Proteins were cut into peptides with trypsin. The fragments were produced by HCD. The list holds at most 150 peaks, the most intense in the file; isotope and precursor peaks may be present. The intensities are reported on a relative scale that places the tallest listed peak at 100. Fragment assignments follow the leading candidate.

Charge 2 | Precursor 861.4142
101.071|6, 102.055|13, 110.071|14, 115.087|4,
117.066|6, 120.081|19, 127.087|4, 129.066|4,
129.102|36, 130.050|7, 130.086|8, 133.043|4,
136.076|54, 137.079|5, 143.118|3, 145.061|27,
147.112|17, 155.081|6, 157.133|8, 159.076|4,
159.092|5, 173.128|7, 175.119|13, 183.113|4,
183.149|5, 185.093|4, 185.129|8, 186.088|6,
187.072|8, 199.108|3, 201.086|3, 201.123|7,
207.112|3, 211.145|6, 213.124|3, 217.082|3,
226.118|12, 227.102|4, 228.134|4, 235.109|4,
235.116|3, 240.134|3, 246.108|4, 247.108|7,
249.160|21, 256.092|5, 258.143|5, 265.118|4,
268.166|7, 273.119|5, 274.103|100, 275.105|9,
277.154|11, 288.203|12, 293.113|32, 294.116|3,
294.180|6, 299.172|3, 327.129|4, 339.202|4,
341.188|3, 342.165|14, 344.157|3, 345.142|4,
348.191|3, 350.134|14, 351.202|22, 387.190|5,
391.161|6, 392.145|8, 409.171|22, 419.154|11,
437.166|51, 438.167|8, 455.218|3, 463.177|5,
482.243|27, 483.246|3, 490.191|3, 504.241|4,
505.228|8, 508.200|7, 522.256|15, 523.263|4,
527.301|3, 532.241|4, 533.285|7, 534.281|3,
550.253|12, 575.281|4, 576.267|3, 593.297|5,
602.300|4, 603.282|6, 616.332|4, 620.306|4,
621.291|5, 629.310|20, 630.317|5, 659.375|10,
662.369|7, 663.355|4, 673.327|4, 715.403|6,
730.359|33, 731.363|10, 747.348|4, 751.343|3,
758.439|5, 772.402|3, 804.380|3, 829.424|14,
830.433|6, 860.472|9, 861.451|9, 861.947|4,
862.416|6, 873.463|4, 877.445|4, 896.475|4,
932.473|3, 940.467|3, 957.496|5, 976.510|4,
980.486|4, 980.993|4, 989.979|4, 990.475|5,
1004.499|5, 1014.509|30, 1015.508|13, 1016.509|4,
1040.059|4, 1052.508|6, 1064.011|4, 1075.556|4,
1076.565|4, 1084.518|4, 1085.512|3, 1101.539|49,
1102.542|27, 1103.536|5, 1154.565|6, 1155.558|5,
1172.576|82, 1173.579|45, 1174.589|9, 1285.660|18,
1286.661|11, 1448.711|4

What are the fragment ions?
| m/z | ion |
|---|---|
| 147.112 | y1 +K |
| 294.180 | y2 +F |
| 351.202 | y3 +G |
| 482.243 | y4 +M |
| 629.310 | y5 +F |
| 730.359 | y6 +T |
| 829.424 | y7 +V |
| 1014.509 | y9 +GQ |
| 1101.539 | y10 +S |
| 1172.576 | y11 +A |
| 1285.660 | y12 +I |
| 1448.711 | y13 +Y |
| 145.061 | b2 +SG |
| 274.103 | b3 +E |
| 437.166 | b4 +Y |
| 550.253 | b5 +I |
| 621.291 | b6 +A |
| 129.102 | y1-H2O |
| 130.086 | y1-NH3 |
| 277.154 | y2-NH3 |
| 940.467 | y8-NH3 |
| 1084.518 | y10-NH3 |
| 1154.565 | y11-H2O |
| 256.092 | b3-H2O |
| 419.154 | b4-H2O |
| 532.241 | b5-H2O |
| 603.282 | b6-H2O |
| 117.066 | a2 |
| 246.108 | a3 |
| 409.171 | a4 |
| 522.256 | a5 |
| 593.297 | a6 |
| 157.133 | int IA-CO |
| 159.076 | int AS |
| 173.128 | int VT-CO |
| 183.113 | int VT-H2O |
| 185.129 | int IA |
| 186.088 | int GQ |
| 187.072 | int GE |
| 201.123 | int VT |
| 228.134 | int QV |
| 265.118 | int EY-CO |
| 273.119 | int SGQ |
| 275.105 | int EY-H2O |
| 293.113 | int EY |
| 344.157 | int ASGQ |
| 348.191 | int YIA |
| 350.134 | int GEY |
| 101.071 | immonium Q |
| 102.055 | immonium E |
| 120.081 | immonium F |
| 136.076 | immonium Y |
| 137.079 | immonium Y+i |
| 294.116 | int EY+i |
| 438.167 | b4+i |
| 483.246 | y4+i |
| 523.263 | a5+i |
| 630.317 | y5+i |
| 731.363 | y6+i |
| 830.433 | y7+i |
| 1015.508 | y9+i |
| 1016.509 | y9+2i |
| 1102.542 | y10+i |
| 1103.536 | y10+2i |
| 1173.579 | y11+i |
| 1174.589 | y11+2i |
| 1286.661 | y12+i |

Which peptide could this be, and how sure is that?
#1 SGEYIASGQVTFMGFK - confident, 99%
Likely interfering peptide: KKTDELPQLVTLPHPNLHGPEILDVPSTVQK, 4+, precursor 861.73. Ions: y6 659.375, b6 715.403, y7 758.439, y8 873.463